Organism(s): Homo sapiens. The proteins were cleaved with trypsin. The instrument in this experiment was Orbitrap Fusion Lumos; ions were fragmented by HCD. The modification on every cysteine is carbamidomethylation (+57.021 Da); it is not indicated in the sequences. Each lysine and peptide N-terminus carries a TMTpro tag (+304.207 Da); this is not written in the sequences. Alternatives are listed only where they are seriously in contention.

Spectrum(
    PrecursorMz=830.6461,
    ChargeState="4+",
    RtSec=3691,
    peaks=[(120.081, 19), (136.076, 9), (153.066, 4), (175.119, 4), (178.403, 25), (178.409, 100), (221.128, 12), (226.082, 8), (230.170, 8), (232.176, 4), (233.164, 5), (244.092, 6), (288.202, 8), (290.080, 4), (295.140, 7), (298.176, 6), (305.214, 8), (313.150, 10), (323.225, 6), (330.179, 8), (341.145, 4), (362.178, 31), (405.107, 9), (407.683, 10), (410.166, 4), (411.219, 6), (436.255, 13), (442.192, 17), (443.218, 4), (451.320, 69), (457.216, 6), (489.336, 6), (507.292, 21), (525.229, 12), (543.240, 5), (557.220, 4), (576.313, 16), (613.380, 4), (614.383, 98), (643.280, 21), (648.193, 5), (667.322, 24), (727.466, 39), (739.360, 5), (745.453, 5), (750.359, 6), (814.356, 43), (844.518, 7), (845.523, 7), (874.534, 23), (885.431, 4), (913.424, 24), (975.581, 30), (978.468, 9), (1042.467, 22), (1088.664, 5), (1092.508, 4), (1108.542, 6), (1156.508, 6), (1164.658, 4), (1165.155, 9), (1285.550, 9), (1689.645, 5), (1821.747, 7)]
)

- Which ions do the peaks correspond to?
  - y1 +K, 451.320
- y2 +Y, 614.383
- y3 +L, 727.466
- y4 +F, 874.534
- y5 +T, 975.581
- y6 +I, 1088.664
- b1 +M, 436.255
- b2 +A, 507.292
- b3 +C, 667.322
- b4 +M(ox), 814.356
- b5 +V, 913.424
- b6 +E, 1042.467
- b7 +N, 1156.508
- b8 +E, 1285.550
- b11 +CED, 1689.645
- b4-CH4SO, 750.359
- b6-CH4SO, 978.468
- b7-CH4SO, 1092.508
- a5, 885.431
- internal EN-H2O, 226.082
- internal EN, 244.092
- internal EC, 290.080
- internal PSQ-H2O, 295.140
- internal PSQ, 313.150
- internal CED, 405.107
- internal PSQE, 442.192
- internal PSQET, 543.240
- Imm-F, 120.081
- Imm-Y, 136.076
- intact tag, 305.214

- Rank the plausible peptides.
  MACM(ox)VENECEDPSQETITFLYK (99%)

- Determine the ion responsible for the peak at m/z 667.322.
  m/z 667.322 is b3: the first 3 residues (MAC), charge 1+.

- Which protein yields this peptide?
  DNA mismatch repair protein Msh6 (MSH6, P52701), residues 1267 to 1288.

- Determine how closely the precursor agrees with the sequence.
  The computed m/z is 830.6426; the error is therefore +4.2 ppm.

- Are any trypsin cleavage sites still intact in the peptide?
  No, none.